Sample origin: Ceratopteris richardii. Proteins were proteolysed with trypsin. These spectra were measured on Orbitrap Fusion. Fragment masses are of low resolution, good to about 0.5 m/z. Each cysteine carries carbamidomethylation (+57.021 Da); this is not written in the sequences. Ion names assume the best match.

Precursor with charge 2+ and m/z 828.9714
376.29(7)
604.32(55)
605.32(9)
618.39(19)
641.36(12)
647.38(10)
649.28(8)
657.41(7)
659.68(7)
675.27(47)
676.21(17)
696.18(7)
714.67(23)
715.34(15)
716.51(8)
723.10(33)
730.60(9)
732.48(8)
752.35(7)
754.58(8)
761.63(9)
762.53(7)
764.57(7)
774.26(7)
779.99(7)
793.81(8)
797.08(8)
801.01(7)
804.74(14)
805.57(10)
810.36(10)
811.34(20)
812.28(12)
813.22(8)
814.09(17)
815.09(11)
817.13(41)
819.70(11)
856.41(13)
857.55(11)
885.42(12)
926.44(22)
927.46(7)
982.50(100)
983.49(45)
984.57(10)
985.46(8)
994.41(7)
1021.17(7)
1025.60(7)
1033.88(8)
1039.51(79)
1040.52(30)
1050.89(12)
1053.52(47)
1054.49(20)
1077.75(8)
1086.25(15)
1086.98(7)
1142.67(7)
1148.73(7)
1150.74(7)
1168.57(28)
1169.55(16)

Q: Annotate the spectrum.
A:
y(6)	604.32
y(6) isotope	605.32
b(5)	618.39
y(13)++	641.36
a(6)	647.38
y(7) or b(6)	675.27
y(14)++	723.10
prec-H2O++	819.70
y(9)	885.42
y(10)	982.50
y(10) isotope	983.49
a(10)	1025.60
y(11)	1039.51
y(11) isotope	1040.52
b(10)	1053.52
b(10) isotope	1054.49
y(12)	1168.57
y(12) isotope	1169.55

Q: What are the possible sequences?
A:
1. VLYLEGPPLAPGGVFK | 99%

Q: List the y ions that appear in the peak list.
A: y6, y9, y10, y11, y12, y13 and y14.

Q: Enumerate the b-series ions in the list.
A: b5 and b10.

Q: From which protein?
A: Bet v I/Major latex protein domain-containing protein (KP509_29G076800, A0A8T2RA94), residues 40 to 55.